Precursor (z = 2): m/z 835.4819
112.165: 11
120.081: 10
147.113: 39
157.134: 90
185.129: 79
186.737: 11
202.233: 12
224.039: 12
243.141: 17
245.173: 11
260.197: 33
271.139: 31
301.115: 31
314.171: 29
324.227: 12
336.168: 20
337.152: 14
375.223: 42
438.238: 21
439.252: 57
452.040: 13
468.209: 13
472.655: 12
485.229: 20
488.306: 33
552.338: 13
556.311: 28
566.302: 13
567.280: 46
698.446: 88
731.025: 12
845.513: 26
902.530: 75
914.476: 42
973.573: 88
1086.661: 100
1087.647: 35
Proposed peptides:
- ALENGVLAGFPLIDIK (prob. 99%)
PTMs: none
Mass error: +2.5 ppm
Bond coverage: 11 of 15
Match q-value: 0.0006
Protein: Elongation factor G (fusA, P80868)
Residues: 547-562
Species: Bacillus subtilis
Neutral mass: 1668.949 Da
Order not shown by the fragments: A1-L2, N4-V6, P11-L12
What each peak is:
immonium F 120.081
y1 147.113
a2 157.134
b2 185.129
y2 260.197
internal-NGV 271.139
internal-ENG 301.115
b3 314.171
internal-PLI 324.227
y3 375.223
internal-PLID 439.252
b5-NH3 468.209
y4 488.306
internal-PLIDI 552.338
b6-NH3 567.280
y6 698.446
y7 845.513
y8 902.530
y9 973.573
y10 1086.661

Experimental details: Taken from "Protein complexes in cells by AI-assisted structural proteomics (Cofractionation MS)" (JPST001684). Sample organism: Bacillus subtilis subsp. subtilis str. 168. Proteolysis: trypsin. Acquisition was done on Q Exactive.